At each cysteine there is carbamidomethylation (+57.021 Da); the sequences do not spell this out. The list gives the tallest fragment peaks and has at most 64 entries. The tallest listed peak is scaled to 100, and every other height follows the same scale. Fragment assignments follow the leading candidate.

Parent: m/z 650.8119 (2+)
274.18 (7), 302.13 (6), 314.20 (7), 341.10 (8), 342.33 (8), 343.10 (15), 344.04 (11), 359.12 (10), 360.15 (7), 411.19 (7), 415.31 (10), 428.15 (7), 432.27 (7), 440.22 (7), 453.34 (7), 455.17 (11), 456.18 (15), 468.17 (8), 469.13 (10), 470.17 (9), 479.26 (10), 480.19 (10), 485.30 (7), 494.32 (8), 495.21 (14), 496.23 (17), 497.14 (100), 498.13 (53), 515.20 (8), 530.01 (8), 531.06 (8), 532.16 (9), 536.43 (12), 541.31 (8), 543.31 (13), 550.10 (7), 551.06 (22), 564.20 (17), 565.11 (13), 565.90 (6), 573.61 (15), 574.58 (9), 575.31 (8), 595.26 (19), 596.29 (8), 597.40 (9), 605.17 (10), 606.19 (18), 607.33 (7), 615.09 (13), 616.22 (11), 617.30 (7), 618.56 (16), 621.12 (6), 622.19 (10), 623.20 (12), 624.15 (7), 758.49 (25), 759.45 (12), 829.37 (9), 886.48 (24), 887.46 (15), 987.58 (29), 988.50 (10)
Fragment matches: 314.20 is b3, 415.31 is b4, 432.27 is y3, 494.32 is y8^2, 543.31 is b6, 551.06 is y9^2, 595.26 is y4, 596.29 is y4 isotope, 758.49 is y5, 759.45 is y5 isotope, 829.37 is y6, 886.48 is y7, 887.46 is y7 isotope, 987.58 is y8, 988.50 is y8 isotope
Shortlist:
#1 AEITGAYYQER	0.99
Mods: none
Molecular formula: C57H85N15O20
Error: -0.2 ppm
Intensity explained: 26%
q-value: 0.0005
Neutral mass: 1299.609 Da

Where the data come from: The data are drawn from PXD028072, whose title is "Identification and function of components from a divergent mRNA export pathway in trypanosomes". The sample was obtained from Trypanosoma cruzi Dm28c. Sample conditions: strain: Dm28c; treatment: pull-down bait TceIF4AIII. Peptides were generated by digestion with trypsin. Instrument for these spectra: LTQ Orbitrap XL ETD. The fragment scans are low resolution (about ±0.5 m/z).